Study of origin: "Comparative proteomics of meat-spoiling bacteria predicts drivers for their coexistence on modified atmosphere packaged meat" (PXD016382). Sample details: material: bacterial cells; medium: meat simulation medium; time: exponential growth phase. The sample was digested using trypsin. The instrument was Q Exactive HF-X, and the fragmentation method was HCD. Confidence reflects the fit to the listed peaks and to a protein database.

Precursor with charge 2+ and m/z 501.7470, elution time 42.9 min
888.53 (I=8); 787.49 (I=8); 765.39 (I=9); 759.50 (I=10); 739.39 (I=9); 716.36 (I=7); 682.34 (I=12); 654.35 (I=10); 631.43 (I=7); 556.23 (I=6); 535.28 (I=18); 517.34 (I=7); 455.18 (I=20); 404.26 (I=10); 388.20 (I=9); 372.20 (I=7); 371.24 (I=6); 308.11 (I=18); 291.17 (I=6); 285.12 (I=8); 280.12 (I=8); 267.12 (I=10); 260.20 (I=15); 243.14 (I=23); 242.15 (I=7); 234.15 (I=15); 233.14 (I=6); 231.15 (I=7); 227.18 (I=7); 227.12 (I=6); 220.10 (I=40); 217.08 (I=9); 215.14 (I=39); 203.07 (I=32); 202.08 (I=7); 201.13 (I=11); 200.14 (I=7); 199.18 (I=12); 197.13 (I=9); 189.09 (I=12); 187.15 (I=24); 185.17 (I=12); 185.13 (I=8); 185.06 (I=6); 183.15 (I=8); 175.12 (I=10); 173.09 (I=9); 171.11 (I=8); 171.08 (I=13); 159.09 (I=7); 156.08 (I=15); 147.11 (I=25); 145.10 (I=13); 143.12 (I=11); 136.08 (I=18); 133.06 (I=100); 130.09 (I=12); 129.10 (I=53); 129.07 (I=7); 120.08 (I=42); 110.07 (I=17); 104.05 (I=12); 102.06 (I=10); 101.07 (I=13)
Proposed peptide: KVC[Carbamidomethyl]FFTSN, probability 0.98
Modifications: carbamidomethylation on C3 | Mass error: +15.3 ppm | Intensity explained: 33% | Observed mass: 1001.479 Da
Identified fragments: imm F (120.08); y1+ (133.06); y2-H2O+ (202.08); y2-NH3+ (203.07); y2+ (220.10); b3+ (388.20); C[Carbamidomethyl]FF internal (455.18); b4+ (535.28); C[Carbamidomethyl]FFT internal (556.23); a5+ (654.35); b5+ (682.34); b6-H2O+ (765.39)